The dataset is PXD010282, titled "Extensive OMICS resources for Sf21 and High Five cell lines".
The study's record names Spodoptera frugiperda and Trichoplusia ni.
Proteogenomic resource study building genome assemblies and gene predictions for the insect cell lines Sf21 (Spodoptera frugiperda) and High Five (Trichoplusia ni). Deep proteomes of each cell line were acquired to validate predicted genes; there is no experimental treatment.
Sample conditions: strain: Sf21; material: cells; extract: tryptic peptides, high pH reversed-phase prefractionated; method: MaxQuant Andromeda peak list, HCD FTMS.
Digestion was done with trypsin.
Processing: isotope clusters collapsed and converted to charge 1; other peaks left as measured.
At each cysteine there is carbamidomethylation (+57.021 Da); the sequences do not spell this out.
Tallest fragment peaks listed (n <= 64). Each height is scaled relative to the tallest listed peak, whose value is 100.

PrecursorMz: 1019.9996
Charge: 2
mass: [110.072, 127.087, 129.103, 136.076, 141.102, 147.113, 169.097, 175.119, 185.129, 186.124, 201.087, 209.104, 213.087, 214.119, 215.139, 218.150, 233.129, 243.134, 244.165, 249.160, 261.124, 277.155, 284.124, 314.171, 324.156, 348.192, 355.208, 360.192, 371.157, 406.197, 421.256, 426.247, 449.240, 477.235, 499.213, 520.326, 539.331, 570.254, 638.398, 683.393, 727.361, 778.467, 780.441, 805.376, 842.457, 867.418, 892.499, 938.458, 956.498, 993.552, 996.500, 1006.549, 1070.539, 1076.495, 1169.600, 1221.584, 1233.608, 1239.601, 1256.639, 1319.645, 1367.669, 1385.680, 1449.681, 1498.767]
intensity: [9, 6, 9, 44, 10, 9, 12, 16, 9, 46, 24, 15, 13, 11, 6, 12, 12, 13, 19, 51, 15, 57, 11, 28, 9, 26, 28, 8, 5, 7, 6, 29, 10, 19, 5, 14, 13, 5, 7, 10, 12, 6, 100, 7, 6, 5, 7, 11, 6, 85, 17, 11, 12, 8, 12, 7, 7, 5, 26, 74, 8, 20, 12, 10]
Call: YLAELESYNNGM[+15.9949]VLAHAK
Assignment confidence: 0.99
Not ruled out: none in contention
Mods: oxidation on M12; Elemental formula: C90H139N23O29S; Calculated monoisotopic mass: 2037.9830 Da; Precursor error: +0.8 ppm; Cleavages seen: 15 of 17; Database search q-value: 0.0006; Measured neutral mass: 2037.985 Da
Identified fragments: 110.072 Imm-H | 129.103 y1-H2O | 136.076 Imm-Y | 147.113 y1 | 218.150 y2 | 249.160 a2 | 277.155 b2 | 314.171 LAE internal | 348.192 b3 | 355.208 y3 | 360.192 M[+15.9949]VL internal | 421.256 VLAH internal | 426.247 y4 | 449.240 a4 | 477.235 b4 | 539.331 y5 | 638.398 y6 | 842.457 y8 | 892.499 y9-CH4SO | 938.458 y17++ | 956.498 y9 | 1006.549 y10-CH4SO | 1070.539 y10 | 1169.600 y11-CH4SO | 1233.608 y11 | 1256.639 y12-CH4SO | 1385.680 y13-CH4SO | 1449.681 y13 | 1498.767 y14-CH4SO